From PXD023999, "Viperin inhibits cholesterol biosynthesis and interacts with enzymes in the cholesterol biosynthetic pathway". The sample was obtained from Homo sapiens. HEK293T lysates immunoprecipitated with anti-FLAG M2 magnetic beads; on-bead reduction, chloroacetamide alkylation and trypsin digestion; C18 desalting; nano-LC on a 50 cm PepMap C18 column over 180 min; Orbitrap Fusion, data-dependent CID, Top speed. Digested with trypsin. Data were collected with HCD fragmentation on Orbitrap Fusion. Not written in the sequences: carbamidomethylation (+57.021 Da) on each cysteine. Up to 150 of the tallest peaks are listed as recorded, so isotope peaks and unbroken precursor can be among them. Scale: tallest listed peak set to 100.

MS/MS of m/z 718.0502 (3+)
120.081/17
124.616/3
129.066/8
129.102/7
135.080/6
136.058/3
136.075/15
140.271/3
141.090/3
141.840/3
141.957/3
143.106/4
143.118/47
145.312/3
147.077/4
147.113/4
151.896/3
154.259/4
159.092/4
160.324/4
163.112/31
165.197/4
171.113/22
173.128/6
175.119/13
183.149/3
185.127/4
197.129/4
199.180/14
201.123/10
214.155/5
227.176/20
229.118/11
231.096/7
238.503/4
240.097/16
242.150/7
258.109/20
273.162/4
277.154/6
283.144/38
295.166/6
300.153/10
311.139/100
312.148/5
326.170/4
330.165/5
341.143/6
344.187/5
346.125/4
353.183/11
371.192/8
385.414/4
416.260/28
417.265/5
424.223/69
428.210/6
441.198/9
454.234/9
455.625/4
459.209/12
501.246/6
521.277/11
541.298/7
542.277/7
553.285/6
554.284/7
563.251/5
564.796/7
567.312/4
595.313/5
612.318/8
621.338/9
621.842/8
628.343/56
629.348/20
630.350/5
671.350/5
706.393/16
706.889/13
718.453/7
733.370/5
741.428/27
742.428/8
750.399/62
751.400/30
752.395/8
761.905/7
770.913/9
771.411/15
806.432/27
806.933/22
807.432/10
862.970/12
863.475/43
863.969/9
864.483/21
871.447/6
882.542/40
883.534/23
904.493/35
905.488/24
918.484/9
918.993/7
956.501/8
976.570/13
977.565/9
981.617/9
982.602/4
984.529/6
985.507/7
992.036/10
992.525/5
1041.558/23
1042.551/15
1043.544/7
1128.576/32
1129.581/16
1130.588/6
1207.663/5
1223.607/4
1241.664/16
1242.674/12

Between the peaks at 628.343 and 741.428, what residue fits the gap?
A gap of 113.085 fits leucine or isoleucine (L/I), residue mass 113.084.

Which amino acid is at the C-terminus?
Arginine, i.e. R.

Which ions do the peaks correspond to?
136.075 = immonium Y, 143.118 = a2, 171.113 = b2, 175.119 = y1, 240.097 = int(AEG-H2O), 258.109 = int(AEG), 300.153 = b3, 326.170 = int(LPD), 353.183 = int(EQL-H2O), 371.192 = int(EQL), 416.260 = y3, 417.265 = y3+i, 428.210 = b4, 454.234 = int(PDLQ), 501.246 = int(LSHY), 521.277 = y8^2, 541.298 = b5, 564.796 = y9^2, 595.313 = b6-NH3, 621.338 = y10^2, 621.842 = y10^2+i, 628.343 = y5, 629.348 = y5+i, 630.350 = y5+2i, 706.393 = y12^2, 706.889 = y12^2+i, 741.428 = y6, 742.428 = y6+i, 761.905 = y13-H2O^2, 770.913 = y13^2, 771.411 = y13^2+i, 806.432 = y14^2, 806.933 = y14^2+i, 807.432 = y14^2+2i, 862.970 = y15^2, 904.493 = y7, 918.484 = y16-NH3^2, 918.993 = y16-NH3^2+i, 1041.558 = y8, 1128.576 = y9, 1129.581 = y9+i, 1130.588 = y9+2i, 1241.664 = y10, 1242.674 = y10+i

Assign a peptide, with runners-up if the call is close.
* AVEQLAEGLLSHYLPDLQR (99%)

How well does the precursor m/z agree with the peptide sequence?
Error -1.7 ppm vs. calculated m/z 718.0514.

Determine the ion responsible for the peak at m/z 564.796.
The ion at m/z 564.796 is y9^2, corresponding to the last 9 residues (SHYLPDLQR), charge 2+.

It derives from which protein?
Biogenesis of lysosome-related organelles complex 1 subunit 6 (BLOC1S6, Q9UL45), residues 48 to 66.